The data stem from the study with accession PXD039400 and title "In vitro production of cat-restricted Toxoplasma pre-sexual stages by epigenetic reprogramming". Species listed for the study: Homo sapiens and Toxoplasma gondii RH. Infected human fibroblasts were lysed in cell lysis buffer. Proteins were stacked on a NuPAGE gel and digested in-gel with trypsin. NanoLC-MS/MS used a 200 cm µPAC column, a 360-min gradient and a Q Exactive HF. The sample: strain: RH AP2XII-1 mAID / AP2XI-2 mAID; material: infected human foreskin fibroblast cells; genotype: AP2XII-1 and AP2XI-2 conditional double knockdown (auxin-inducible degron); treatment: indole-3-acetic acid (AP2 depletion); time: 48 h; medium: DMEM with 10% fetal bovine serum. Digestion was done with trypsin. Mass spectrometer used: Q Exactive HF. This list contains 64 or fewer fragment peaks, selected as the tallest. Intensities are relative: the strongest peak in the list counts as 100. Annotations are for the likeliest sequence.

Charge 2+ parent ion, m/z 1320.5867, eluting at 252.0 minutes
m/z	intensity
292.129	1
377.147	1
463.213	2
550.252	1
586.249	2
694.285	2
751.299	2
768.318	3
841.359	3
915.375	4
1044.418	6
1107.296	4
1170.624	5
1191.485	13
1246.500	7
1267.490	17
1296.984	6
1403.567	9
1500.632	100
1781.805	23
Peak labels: 463.213 = y5 | 550.252 = y6 | 768.318 = y7 | 915.375 = y8 | 1044.418 = y9 | 1191.485 = y10 | 1403.567 = y12 | 1500.632 = y13 | 1781.805 = y16 | 751.299 = y7-NH3 | 694.285 = b6-H2O | 841.359 = b7-H2O | 292.129 = internal YQ | 377.147 = internal QTM[Oxidation] | 586.249 = internal PPDFE
Proposed sequence: ATYQTM[Oxidation]FPIAPPDFEFW[Dioxidation]SGGDSK, probability 40% / something unlisted, probability 60%